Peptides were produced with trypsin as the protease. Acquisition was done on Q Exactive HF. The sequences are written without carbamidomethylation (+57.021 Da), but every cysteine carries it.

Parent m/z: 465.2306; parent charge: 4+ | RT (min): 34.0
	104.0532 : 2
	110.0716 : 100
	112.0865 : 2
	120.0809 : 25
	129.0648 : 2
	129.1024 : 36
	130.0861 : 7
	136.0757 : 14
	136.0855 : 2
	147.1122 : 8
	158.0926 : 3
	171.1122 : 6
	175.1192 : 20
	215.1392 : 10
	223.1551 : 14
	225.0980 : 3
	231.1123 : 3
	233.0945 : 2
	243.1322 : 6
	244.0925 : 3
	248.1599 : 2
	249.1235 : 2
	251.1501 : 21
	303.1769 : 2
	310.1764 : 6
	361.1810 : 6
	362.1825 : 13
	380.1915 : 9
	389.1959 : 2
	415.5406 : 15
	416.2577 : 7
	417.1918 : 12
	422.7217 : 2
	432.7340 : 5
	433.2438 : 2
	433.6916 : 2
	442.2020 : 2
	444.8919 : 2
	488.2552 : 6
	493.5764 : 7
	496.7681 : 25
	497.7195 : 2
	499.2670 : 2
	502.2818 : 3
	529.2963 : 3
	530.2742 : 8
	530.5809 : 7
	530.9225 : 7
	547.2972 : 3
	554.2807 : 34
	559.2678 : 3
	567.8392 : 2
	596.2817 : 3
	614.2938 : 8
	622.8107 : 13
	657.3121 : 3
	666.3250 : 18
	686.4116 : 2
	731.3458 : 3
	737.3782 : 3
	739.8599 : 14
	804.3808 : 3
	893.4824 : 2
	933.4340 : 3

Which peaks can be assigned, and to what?
y1 at 175.1192 | y2 at 303.1769 | y3 at 416.2577 | y6^2 at 432.7340 | y7^2 at 496.7681 | y8^2 at 554.2807 | y9^2 at 622.8107 | y9^3 at 415.5406 | y10^2 at 666.3250 | y11^2 at 739.8599 | y11^3 at 493.5764 | y12^2 at 804.3808 | b2 at 251.1501 | b3 at 380.1915 | b5 at 614.2938 | b7^2 at 433.6916 | b8^2 at 497.7195 | b10^2 at 657.3121 | y1-17 at 158.0926 | y7-17^2 at 488.2552 | y11-17^2 at 731.3458 | b3-18 at 362.1825 | b5-18 at 596.2817 | a2 at 223.1551 | int LE-28 at 215.1392 | int SH at 225.0980 | int LE at 243.1322 | int DQ at 244.0925 | H immonium at 110.0716 | R-17 immonium at 112.0865 | F immonium at 120.0809 | Y immonium at 136.0757

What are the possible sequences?
HLEFSHDQYRELQR
Certainty: 0.99

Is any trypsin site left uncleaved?
It contains 1, located after R10.

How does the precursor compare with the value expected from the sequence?
Calculation gives m/z 465.2302, hence an error of +0.8 ppm.

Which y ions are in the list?
y1, y2, y3, y6, y7, y8, y9, y10, y11 and y12.